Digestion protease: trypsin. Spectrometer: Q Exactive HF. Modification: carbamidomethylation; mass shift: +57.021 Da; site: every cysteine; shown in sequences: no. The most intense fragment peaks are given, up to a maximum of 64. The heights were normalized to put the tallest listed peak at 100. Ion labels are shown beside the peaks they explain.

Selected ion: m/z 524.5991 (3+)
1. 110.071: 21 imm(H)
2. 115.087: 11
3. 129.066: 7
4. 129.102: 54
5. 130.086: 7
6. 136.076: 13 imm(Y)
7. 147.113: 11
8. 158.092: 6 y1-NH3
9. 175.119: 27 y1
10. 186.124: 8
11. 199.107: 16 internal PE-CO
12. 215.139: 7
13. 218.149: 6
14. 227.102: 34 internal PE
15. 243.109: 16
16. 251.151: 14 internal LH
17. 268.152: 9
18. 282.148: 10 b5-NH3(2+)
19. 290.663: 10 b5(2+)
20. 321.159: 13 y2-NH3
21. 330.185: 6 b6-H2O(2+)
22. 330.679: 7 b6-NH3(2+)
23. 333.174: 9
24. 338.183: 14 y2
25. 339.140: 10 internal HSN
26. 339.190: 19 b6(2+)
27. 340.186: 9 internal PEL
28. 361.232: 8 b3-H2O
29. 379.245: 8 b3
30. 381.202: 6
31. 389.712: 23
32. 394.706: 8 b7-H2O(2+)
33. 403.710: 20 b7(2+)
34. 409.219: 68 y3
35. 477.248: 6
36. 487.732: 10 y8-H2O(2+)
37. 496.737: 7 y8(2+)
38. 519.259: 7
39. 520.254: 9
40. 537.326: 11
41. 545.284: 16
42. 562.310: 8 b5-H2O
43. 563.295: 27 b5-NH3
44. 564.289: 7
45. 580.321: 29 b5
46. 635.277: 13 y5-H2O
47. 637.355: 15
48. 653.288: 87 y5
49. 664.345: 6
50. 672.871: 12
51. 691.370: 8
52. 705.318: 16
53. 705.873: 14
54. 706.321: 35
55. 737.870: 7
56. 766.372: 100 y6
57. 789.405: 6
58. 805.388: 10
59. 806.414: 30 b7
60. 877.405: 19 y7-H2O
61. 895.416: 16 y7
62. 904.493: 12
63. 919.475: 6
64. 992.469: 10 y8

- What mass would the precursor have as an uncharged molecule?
  1570.775 Da, from (m/z − 1.00728) × 3.

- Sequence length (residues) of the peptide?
  Peptide length = 13 residues.

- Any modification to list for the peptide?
  No reportable modification.

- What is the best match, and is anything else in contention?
  1. KLHSNPELEDAYR (confidence 0.99)

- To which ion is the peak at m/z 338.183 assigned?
  Identity of m/z 338.183: y2 - the last 2 residues (YR), charge 1+.

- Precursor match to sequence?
  Theory gives m/z 524.5986; the error is then +1.0 ppm.

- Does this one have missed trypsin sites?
  The enzyme failed to cut after K1, giving a count of 1.